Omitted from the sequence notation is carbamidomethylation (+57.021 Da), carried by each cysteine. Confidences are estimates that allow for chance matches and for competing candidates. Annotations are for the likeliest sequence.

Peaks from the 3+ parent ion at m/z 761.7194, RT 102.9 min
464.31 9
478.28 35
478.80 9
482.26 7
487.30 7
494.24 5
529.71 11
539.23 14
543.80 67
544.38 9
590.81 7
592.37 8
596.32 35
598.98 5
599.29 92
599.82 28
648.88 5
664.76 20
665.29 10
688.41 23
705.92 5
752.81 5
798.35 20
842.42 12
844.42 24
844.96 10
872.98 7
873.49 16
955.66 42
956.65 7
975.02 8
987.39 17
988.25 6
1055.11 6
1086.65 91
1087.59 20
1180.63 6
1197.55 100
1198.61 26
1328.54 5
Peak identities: y3+ (482.26); y4+ (539.23); y5+ (596.32); y8+ (987.39); y8++ (494.24); y10+ (1197.55); y10++ (599.29); y11+ (1328.54); y11++ (664.76); y14++ (798.35); b7+ (688.41); b9+ (842.42); b10+ (955.66); b10++ (478.28); b11+ (1086.65); b11++ (543.80); b12++ (592.37); b13++ (648.88); b14++ (705.92); b16++ (844.42); b17++ (872.98); b19++ (975.02); b20++ (1055.11); y3-H2O+ (464.31); b10+ M+1 (956.65); y8+ M+1 (988.25); b11+ M+1 (1087.59); y10+ M+1 (1198.61)
Leading candidate: GIHAPVLPGIMPINNYGGFCR
P(correct): 0.99
Molecular formula: C103H159N29O26S2; Error: -3.9 ppm; Matched intensity: 85%; Bond coverage: 12 of 20; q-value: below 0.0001; Neutral mass: 2282.136 Da; Order not shown by the fragments: G1-L7, P8-G9, N15-Y16

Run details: Source species: Prymnesium parvum. Experimental condition: strain: 12B1; material: lyophilized cell pellet; extract: tryptic peptides (urea/SDS lysate). Digestion: trypsin. Which instrument and fragmentation? Orbitrap Fusion and CID. Fragment m/z values are accurate only to about 0.5.